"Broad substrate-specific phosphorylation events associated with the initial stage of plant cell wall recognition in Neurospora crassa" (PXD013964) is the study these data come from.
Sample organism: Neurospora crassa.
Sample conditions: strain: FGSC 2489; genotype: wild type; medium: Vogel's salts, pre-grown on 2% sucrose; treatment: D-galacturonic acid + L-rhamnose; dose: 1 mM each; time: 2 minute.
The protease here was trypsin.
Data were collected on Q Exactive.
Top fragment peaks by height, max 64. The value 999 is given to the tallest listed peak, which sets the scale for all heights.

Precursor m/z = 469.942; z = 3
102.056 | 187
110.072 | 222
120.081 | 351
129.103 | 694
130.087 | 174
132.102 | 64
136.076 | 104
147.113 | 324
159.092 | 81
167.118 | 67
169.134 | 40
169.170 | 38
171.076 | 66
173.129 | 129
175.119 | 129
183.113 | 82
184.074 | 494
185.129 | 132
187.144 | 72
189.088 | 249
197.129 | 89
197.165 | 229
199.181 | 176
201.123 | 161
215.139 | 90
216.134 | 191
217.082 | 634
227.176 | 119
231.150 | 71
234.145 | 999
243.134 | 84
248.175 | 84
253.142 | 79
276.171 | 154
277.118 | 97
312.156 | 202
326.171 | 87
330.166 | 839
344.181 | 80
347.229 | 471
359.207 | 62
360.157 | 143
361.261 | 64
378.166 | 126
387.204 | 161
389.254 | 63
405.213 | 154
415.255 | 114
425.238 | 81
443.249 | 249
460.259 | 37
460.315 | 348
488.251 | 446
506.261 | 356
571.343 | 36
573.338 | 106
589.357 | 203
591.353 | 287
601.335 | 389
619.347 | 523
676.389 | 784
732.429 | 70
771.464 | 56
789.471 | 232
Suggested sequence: KFETILSELISK
Probability: 99%
Mods: none
Calculated monoisotopic mass: 1406.8021 Da
Matched intensity: 84%
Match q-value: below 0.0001
Species: Neurospora crassa
Observed mass: 1406.804 Da
Residues the ladder does not order: K1-F2
Annotated peaks: 147.113 is y1, 234.145 is y2, 347.229 is y3, 460.315 is y4, 589.357 is y5, 676.389 is y6, 789.471 is y7, 276.171 is b2, 405.213 is b3, 506.261 is b4, 619.347 is b5, 732.429 is b6, 129.103 is y1-H2O, 130.087 is y1-NH3, 216.134 is y2-H2O, 571.343 is y5-H2O, 771.464 is y7-H2O, 387.204 is b3-H2O, 488.251 is b4-H2O, 601.335 is b5-H2O, 248.175 is a2, 591.353 is a5, 173.129 is internal LS-CO, 183.113 is internal LS-H2O, 187.144 is internal TI-CO, 189.088 is internal SE-CO, 197.129 is internal TI-H2O, 199.181 is internal IL-CO, 201.123 is internal LS, 215.139 is internal TI, 217.082 is internal SE, 227.176 is internal IL, 243.134 is internal EL, 277.118 is internal FE, 312.156 is internal LSE-H2O, 326.171 is internal ETI-H2O, 330.166 is internal LSE, 344.181 is internal ETI, 360.157 is internal FET-H2O, 378.166 is internal FET, 415.255 is internal TILS, 443.249 is internal ILSE, 102.056 is E immonium, 120.081 is F immonium